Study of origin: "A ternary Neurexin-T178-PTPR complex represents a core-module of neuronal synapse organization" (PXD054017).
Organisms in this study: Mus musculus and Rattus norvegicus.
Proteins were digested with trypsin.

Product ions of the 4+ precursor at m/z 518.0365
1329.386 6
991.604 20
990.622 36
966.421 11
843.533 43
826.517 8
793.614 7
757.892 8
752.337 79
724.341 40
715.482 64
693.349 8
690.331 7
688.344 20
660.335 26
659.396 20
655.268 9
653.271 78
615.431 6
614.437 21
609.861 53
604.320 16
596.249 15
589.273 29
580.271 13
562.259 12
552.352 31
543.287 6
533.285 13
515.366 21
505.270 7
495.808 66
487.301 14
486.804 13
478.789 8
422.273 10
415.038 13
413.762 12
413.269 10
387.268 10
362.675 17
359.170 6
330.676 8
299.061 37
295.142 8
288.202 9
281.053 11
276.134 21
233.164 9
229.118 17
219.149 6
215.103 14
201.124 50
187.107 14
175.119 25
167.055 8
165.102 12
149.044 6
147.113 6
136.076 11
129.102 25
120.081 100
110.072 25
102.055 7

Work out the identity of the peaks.
120.081 = immonium F, 752.337 = b6, 653.271 = b5, 495.808 = y8++, 715.482 = y6, 609.861 = y10++, 201.124 = int(TV), 843.533 = y7, 724.341 = a6, 990.622 = y8, 552.352 = y9++, 589.273 = b5-CH4SO, 175.119 = y1, 515.366 = y4, 276.134 = int(FQ), 614.437 = y5, 688.344 = b6-CH4SO, 659.396 = y11++, 229.118 = int(DI), 596.249 = b4, 215.103 = int(VD), 187.107 = int(VD-CO), 487.301 = y8-NH3++, 486.804 = y8-H2O++, 413.762 = y7-NH3++, 966.421 = b8, 136.076 = immonium Y, 413.269 = y7-H2O++, 422.273 = y7++, 387.268 = y3, 288.202 = y2, 826.517 = y7-NH3, 102.055 = immonium E

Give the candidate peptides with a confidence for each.
- M[Oxidation]RYEGVVDIFQTVKVLR 99%

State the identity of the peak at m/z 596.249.
You are looking at b4 at m/z 596.249, which corresponds to the first 4 residues (MRYE), charge 1+.